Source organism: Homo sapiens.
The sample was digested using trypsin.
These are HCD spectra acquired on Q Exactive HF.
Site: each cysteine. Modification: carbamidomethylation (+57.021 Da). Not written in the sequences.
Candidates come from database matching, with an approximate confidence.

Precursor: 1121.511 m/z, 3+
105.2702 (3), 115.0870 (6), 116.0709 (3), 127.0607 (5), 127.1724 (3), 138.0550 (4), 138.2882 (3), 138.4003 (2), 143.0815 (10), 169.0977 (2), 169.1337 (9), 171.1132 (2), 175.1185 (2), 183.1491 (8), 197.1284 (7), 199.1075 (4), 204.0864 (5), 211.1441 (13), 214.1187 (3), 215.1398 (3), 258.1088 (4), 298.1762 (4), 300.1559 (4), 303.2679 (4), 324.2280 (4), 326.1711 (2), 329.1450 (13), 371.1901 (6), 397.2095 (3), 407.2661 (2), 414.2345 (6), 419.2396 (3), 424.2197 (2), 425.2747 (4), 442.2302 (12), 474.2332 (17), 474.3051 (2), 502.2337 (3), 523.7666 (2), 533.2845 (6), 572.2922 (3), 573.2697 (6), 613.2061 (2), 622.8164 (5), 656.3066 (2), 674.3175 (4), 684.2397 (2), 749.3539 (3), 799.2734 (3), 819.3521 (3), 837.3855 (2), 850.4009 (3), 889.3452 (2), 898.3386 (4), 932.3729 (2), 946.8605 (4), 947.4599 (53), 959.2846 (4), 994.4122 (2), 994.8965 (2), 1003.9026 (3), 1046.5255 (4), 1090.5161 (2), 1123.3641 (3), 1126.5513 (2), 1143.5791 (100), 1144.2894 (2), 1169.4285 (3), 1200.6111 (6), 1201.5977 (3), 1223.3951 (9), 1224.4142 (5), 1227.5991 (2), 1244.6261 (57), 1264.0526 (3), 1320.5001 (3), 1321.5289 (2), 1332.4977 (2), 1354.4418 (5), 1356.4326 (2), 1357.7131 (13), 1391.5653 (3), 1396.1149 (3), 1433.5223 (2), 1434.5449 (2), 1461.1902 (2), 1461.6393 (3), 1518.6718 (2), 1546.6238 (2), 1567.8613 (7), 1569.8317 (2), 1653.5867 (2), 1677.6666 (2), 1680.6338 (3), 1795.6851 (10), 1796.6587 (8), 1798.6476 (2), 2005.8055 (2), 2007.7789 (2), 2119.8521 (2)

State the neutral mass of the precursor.
Taking the proton mass 1.00728 off the m/z and then multiplying by 3 gives 3361.511 Da.

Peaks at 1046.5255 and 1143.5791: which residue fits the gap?
The separation is 97.0536, consistent with proline (P) at residue mass 97.0528.

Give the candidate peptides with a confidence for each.
1. AAADLMTYCDAHACEDPLITPVPTSENPFR | very high

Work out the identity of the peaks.
115.0870 -> a2, 143.0815 -> b2, 169.1337 -> internal-PV-CO, 171.1132 -> internal-TP-CO, 175.1185 -> y1, 183.1491 -> internal-PL-CO, 197.1284 -> internal-PV, 199.1075 -> internal-TP, 211.1441 -> internal-PL, 214.1187 -> b3, 215.1398 -> internal-IT, 258.1088 -> internal-AAD, 298.1762 -> internal-TPV, 300.1559 -> internal-ADL, 324.2280 -> internal-PLI, 326.1711 -> internal-DPL, 329.1450 -> b4, 371.1901 -> internal-AADL, 414.2345 -> a5, 419.2396 -> y3, 424.2197 -> b5-H2O, 425.2747 -> internal-PLIT, 442.2302 -> b5, 474.2332 -> y8++, 523.7666 -> y9++, 533.2845 -> y4, 572.2922 -> y10++, 573.2697 -> b6, 622.8164 -> y11++, 656.3066 -> b7-H2O, 674.3175 -> b7, 749.3539 -> y6, 837.3855 -> b8, 850.4009 -> y7, 898.3386 -> b16++, 946.8605 -> b17++, 947.4599 -> y8, 994.4122 -> b18-H2O++, 1046.5255 -> y9, 1090.5161 -> y19++, 1126.5513 -> y10-NH3, 1143.5791 -> y10, 1227.5991 -> y11-NH3, 1244.6261 -> y11, 1357.7131 -> y12, 1391.5653 -> b13, 1567.8613 -> y14, 1680.6338 -> b15, 1795.6851 -> b16, 2005.8055 -> b18

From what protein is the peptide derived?
Guanine nucleotide-binding protein G(I)/G(S)/G(O) subunit gamma-3 (GNG3, P63215), residues 37 to 66.

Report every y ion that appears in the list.
y1, y3, y4, y6, y7, y8, y9, y10, y11, y12, y14 and y19.

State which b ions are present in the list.
b2, b3, b4, b5, b6, b7, b8, b13, b15, b16, b17 and b18.

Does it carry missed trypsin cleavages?
None.